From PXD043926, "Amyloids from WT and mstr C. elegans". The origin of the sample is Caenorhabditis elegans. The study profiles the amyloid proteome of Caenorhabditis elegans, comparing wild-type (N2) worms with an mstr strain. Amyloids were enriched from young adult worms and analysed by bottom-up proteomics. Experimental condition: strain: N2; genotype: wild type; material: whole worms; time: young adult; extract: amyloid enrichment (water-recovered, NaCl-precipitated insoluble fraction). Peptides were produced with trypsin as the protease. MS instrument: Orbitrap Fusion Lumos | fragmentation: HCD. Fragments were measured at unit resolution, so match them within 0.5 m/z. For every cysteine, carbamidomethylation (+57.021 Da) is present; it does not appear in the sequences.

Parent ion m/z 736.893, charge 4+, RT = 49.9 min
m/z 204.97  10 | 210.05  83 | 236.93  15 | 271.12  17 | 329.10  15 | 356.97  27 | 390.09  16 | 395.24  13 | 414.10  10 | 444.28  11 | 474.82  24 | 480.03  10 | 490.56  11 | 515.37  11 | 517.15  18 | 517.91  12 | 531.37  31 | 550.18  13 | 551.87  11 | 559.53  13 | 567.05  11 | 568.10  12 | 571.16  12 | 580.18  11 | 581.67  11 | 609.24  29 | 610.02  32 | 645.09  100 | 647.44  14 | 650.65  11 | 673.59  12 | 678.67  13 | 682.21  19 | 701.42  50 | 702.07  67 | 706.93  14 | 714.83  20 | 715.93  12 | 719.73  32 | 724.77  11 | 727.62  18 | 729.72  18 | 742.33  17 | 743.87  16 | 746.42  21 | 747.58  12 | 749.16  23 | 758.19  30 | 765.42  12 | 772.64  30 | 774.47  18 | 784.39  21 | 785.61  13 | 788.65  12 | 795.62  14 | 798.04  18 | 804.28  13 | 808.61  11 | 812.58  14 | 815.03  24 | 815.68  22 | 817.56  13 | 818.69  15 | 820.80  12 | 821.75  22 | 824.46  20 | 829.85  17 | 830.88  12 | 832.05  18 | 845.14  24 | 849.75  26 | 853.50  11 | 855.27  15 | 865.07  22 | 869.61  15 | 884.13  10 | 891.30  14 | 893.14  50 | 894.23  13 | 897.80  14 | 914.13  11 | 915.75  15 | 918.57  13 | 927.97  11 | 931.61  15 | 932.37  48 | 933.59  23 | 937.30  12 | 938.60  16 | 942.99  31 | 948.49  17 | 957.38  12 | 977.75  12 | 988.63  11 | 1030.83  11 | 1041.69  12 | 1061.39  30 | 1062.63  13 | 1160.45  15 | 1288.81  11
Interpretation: FGAEGRQAMLVGVNLLADAVSVTMGPKGR
Confidence in the match: confident, 99%
Monoisotopic mass: 2943.5423 Da
Matched intensity: 29%
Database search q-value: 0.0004
Protein: Chaperonin homolog Hsp-60, mitochondrial (hsp-60, P50140)
Observed mass: 2943.543 Da
Residues whose order the peaks leave open: F1-G2, A3-M9, G12-V13, L16-A19, S21-T23, M24-R29
Annotation: y6 (645.09), y9 (932.37), y14++ (701.42), y15++ (758.19), y16++ (815.03), y18++ (893.14), y19++ (942.99), b2 (204.97), b9++ (474.82), b10 (1061.39), b10++ (531.37), b11 (1160.45), b15++ (772.64), b19++ (957.38), b12++ or y12++ (609.24), y7 or b7 (746.42), b9 or b19-H2O++ (948.49)